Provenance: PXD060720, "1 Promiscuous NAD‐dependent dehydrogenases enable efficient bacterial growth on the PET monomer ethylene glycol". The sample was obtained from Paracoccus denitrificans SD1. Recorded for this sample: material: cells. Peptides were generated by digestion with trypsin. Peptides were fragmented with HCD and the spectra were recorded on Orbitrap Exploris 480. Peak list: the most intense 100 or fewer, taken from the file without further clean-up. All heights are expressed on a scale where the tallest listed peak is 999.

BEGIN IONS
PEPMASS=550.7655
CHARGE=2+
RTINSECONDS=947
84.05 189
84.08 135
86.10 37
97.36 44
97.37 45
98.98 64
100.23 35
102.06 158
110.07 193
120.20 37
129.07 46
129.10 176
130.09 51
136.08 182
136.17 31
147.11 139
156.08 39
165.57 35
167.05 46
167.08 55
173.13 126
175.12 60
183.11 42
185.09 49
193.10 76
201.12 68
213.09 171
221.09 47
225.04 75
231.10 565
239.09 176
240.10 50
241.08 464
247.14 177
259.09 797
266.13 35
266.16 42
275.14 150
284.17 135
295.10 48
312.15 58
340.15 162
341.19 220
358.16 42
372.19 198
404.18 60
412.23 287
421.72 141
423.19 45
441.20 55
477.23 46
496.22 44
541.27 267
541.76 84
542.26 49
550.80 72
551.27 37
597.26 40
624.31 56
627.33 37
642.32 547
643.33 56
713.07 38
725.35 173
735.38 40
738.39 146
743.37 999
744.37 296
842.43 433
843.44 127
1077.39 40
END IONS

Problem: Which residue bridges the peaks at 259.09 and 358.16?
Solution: The peaks are 99.07 apart, matching valine (V) with residue mass 99.07.

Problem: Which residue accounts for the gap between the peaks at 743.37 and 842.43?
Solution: That is a gap of 99.06, so it matches valine (V) (residue mass 99.07).

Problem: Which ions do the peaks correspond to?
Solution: 147.11 -> y1; 284.17 -> y2; 341.19 -> y3; 412.23 -> y4; 541.27 -> y5; 642.32 -> y6; 743.37 -> y7; 372.19 -> y7^2; 842.43 -> y8; 421.72 -> y8^2; 259.09 -> b2; 358.16 -> b3; 129.10 -> y1-H2O; 130.09 -> y1-NH3; 266.16 -> y2-H2O; 624.31 -> y6-H2O; 477.23 -> y9-H2O^2; 241.08 -> b2-H2O; 340.15 -> b3-H2O; 441.20 -> b4-H2O; 102.06 -> a1; 231.10 -> a2; 541.76 -> precursor-H2O^2; 129.07 -> int(AG); 173.13 -> int(VT-CO); 183.11 -> int(VT-H2O); 201.12 -> int(VT); 266.13 -> int(AGH); 84.05 -> Imm-E-H2O; 84.08 -> Imm-K-NH3; 110.07 -> Imm-H; 542.26 -> precursor-H2O^2 13C; 643.33 -> y6 13C; 744.37 -> y7 13C; 843.44 -> y8 13C

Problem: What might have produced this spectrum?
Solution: EEVTTEAGHK, probability 99%

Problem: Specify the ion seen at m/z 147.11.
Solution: At m/z 147.11: y1, corresponding to the last residue (K), charge 1+.

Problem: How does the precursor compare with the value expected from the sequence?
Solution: The calculated value is m/z 550.7646, and the resulting error is +1.7 ppm.

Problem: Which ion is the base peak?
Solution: At m/z 743.37 the ion is y7, which denotes the last 7 residues (TTEAGHK), charge 1+.

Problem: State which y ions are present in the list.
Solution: y1, y2, y3, y4, y5, y6, y7 and y8.